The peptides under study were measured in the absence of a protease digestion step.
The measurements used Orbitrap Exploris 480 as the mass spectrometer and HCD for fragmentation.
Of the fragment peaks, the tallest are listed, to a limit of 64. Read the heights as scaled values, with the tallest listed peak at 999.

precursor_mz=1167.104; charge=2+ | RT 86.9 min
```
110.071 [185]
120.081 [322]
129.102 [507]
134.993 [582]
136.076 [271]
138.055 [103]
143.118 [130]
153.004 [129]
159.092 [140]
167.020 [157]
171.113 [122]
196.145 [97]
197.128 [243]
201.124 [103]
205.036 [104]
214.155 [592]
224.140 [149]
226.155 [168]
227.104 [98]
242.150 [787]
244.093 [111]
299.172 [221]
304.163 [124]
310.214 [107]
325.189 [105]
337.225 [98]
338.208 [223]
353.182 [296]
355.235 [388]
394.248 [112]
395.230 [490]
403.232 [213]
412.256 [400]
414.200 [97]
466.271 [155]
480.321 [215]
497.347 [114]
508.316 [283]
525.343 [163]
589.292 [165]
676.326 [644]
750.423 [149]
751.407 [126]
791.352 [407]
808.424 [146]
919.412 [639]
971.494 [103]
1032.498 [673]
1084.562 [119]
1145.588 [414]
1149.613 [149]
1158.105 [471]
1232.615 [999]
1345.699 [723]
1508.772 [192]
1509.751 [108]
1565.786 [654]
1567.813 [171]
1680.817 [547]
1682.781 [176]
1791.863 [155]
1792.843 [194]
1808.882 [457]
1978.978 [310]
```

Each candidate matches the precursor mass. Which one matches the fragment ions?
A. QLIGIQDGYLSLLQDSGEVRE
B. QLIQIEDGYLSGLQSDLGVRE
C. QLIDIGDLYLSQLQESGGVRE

It's A: QLIGIQDGYLSLLQDSGEVRE. b and y ion matches: 19 for A, 5 for B and 5 for C.

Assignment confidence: high
Fragment annotation: 136.076 (imm. Y), 143.118 (int. IG-28), 171.113 (int. IG), 201.124 (int. LS), 214.155 (a2), 224.140 (b2-18), 242.150 (b2), 244.093 (int. QD), 299.172 (int. GIQ), 304.163 (y2), 337.225 (b3-18), 338.208 (b3-17), 355.235 (b3), 394.248 (b4-18), 395.230 (b4-17), 403.232 (y3), 412.256 (b4), 414.200 (int. GIQD), 497.347 (a5), 508.316 (b5-17), 525.343 (b5), 589.292 (y5), 676.326 (y6), 750.423 (b7-18), 751.407 (b7-17), 791.352 (y7), 808.424 (b8-17), 919.412 (y8), 971.494 (b9-17), 1032.498 (y9), 1084.562 (b10-17), 1145.588 (y10), 1158.105 (precursor-18^2), 1232.615 (y11), 1345.699 (y12), 1508.772 (y13), 1565.786 (y14), 1680.817 (y15), 1791.863 (y16-17), 1808.882 (y16), 1978.978 (y18)